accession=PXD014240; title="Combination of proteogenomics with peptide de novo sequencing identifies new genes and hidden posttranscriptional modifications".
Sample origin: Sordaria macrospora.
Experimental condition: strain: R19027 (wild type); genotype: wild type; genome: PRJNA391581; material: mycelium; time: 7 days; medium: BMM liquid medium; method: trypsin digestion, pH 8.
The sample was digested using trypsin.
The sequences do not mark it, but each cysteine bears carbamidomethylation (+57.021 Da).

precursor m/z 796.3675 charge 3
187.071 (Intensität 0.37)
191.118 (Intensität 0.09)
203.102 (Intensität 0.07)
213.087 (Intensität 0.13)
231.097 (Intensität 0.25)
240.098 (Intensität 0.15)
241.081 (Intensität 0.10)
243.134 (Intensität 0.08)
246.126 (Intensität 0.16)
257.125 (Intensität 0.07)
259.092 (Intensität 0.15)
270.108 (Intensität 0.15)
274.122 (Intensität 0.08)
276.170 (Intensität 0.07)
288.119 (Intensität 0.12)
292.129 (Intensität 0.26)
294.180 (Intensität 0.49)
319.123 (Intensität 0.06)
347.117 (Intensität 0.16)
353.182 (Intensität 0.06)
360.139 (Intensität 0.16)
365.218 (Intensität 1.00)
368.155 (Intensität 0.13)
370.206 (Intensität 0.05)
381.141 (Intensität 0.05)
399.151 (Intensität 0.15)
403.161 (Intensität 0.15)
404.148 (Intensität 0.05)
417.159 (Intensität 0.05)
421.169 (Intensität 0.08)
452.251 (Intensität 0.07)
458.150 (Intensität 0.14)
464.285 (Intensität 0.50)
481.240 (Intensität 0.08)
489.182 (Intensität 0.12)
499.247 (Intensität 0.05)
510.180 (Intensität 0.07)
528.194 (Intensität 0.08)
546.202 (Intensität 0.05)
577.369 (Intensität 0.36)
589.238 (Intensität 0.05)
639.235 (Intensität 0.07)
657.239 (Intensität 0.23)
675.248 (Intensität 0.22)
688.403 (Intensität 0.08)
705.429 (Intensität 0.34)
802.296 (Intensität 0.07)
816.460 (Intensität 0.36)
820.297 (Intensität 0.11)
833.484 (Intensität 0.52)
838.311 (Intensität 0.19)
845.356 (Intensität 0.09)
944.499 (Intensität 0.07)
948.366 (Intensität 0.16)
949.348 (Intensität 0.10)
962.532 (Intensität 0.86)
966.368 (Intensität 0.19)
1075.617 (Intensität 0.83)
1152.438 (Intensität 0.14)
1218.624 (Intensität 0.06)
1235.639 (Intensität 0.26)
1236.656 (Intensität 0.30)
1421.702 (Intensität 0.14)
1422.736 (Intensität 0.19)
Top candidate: GETEEEYQWCLEQQLVAFK (99%)
Modified residues: only the fixed ones
Elemental formula: C106H155N25O36S
Monoisotopic mass: 2386.0787 Da
Mass error: +0.8 ppm
Intensity explained: 85%
Cleavages seen: 16 of 18
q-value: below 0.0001
Organism: Sordaria macrospora
Interpreted peaks:
187.071 (Intensität 0.37) = b2
191.118 (Intensität 0.09) = n/a
203.102 (Intensität 0.07) = internal ET-CO
213.087 (Intensität 0.13) = internal ET-H2O
231.097 (Intensität 0.25) = internal ET
240.098 (Intensität 0.15) = n/a
241.081 (Intensität 0.10) = internal EE-H2O
243.134 (Intensität 0.08) = internal LE
246.126 (Intensität 0.16) = internal CL-CO
257.125 (Intensität 0.07) = internal QQ
259.092 (Intensität 0.15) = internal EE
270.108 (Intensität 0.15) = b3-H2O
274.122 (Intensität 0.08) = internal CL
276.170 (Intensität 0.07) = y2-H2O
288.119 (Intensität 0.12) = b3
292.129 (Intensität 0.26) = internal YQ
294.180 (Intensität 0.49) = y2
319.123 (Intensität 0.06) = internal WC-CO
347.117 (Intensität 0.16) = internal WC
353.182 (Intensität 0.06) = n/a
360.139 (Intensität 0.16) = internal ETE
365.218 (Intensität 1.00) = y3
368.155 (Intensität 0.13) = n/a
370.206 (Intensität 0.05) = internal QQL
381.141 (Intensität 0.05) = n/a
399.151 (Intensität 0.15) = b4-H2O
403.161 (Intensität 0.15) = internal CLE
404.148 (Intensität 0.05) = n/a
417.159 (Intensität 0.05) = b4
421.169 (Intensität 0.08) = internal EYQ
452.251 (Intensität 0.07) = n/a
458.150 (Intensität 0.14) = n/a
464.285 (Intensität 0.50) = y4
481.240 (Intensität 0.08) = n/a
489.182 (Intensität 0.12) = internal ETEE
499.247 (Intensität 0.05) = internal LEQQ
510.180 (Intensität 0.07) = n/a
528.194 (Intensität 0.08) = b5-H2O
546.202 (Intensität 0.05) = b5
577.369 (Intensität 0.36) = y5
589.238 (Intensität 0.05) = internal WCLE
639.235 (Intensität 0.07) = n/a
657.239 (Intensität 0.23) = b6-H2O
675.248 (Intensität 0.22) = b6
688.403 (Intensität 0.08) = y6-NH3
705.429 (Intensität 0.34) = y6
802.296 (Intensität 0.07) = n/a
816.460 (Intensität 0.36) = y7-NH3
820.297 (Intensität 0.11) = b7-H2O
833.484 (Intensität 0.52) = y7
838.311 (Intensität 0.19) = b7
845.356 (Intensität 0.09) = n/a
944.499 (Intensität 0.07) = n/a
948.366 (Intensität 0.16) = b8-H2O
949.348 (Intensität 0.10) = b8-NH3
962.532 (Intensität 0.86) = y8
966.368 (Intensität 0.19) = b8
1075.617 (Intensität 0.83) = y9
1152.438 (Intensität 0.14) = b9
1218.624 (Intensität 0.06) = y10-NH3
1235.639 (Intensität 0.26) = y10
1236.656 (Intensität 0.30) = n/a
1421.702 (Intensität 0.14) = n/a
1422.736 (Intensität 0.19) = n/a